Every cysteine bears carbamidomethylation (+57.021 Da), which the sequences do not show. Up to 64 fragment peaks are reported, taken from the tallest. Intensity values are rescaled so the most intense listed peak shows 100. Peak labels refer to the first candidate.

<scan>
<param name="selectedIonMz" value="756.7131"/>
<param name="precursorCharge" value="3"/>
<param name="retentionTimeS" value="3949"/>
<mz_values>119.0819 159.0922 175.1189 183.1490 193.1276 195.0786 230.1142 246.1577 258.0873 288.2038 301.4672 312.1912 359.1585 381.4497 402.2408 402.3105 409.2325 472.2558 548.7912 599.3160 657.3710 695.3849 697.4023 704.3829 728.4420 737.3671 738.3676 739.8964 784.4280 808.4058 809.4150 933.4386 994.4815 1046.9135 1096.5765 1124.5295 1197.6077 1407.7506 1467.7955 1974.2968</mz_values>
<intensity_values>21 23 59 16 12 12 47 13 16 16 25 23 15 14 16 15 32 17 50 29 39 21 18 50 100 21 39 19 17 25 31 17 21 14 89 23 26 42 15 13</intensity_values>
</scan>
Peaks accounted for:
ion	m/z
y1 +R	175.1189
y2 +A	246.1577
y4 +PE	472.2558
y6 +PK	697.4023
y7 +S	784.4280
y10 +PSQ	1096.5765
y10 2+	548.7912
y11 +T	1197.6077
y11 2+	599.3160
y13 +PL	1407.7506
y13 2+	704.3829
y14 2+ +A	739.8964
b2 +TQ	230.1142
b3 +E	359.1585
y13-H2O 2+	695.3849
PLT internal	312.1912
Leading candidate: TQESCAIAPLTPSQSPKPEAR
Confidence: high
Intensity explained: 48% | Cleavages seen: 11 of 20 | Precursor neutral mass: 2267.117 Da | Order not shown by the fragments: T1-Q2, S4-I7, P9-L10, P12-Q14, P16-K17, P18-E19

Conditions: The sample derives from Sus scrofa domesticus. For digestion, trypsin was used. Peptides were fragmented with HCD and the spectra were recorded on Q Exactive HF.